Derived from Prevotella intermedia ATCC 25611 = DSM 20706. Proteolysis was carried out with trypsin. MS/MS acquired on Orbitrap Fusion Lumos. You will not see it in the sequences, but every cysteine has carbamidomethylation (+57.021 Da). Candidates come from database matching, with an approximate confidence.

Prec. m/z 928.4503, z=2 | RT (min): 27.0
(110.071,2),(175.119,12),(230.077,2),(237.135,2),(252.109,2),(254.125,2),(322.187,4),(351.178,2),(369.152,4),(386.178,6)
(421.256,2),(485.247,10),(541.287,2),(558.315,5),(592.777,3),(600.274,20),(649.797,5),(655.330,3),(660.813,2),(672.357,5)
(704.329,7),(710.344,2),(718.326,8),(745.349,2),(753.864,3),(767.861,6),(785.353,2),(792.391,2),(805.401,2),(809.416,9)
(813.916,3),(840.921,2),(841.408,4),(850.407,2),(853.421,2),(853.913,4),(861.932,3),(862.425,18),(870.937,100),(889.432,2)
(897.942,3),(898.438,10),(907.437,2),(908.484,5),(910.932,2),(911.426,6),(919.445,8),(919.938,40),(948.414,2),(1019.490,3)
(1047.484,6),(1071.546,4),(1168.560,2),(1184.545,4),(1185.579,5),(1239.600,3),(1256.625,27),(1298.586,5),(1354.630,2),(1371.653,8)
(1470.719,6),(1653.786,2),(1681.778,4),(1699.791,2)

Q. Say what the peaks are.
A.
mz,ion
110.071,immonium H
175.119,y1
230.077,b2
237.135,int. VH
252.109,int. HN
322.187,y2
351.178,int. VHN
369.152,b3-17
386.178,b3
421.256,y3
485.247,b4
541.287,y4-17
558.315,y4
592.777,b10^2
600.274,b5
649.797,b11^2
655.330,y5-17
672.357,y5
718.326,b12^2
767.861,b13^2
785.353,b7
792.391,y6-17
805.401,y13-17^2
809.416,y6
813.916,y13^2
861.932,y14-18^2
862.425,y14-17^2
870.937,y14^2
908.484,y7
919.445,parent-18^2
919.938,parent-17^2
948.414,b8
1019.490,a9
1047.484,b9
1071.546,y8
1168.560,y9-17
1184.545,b10
1239.600,y10-17
1256.625,y10
1298.586,b11
1354.630,y11-17
1371.653,y11
1470.719,y12
1653.786,a14
1681.778,b14

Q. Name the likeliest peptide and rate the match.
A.
1. DNRVDANYVHNHVFR [99%]

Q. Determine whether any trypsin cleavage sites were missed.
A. 1; cleavage was missed after R3.

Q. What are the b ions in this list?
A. b2, b3, b4, b5, b7, b8, b9, b10, b11, b12, b13 and b14.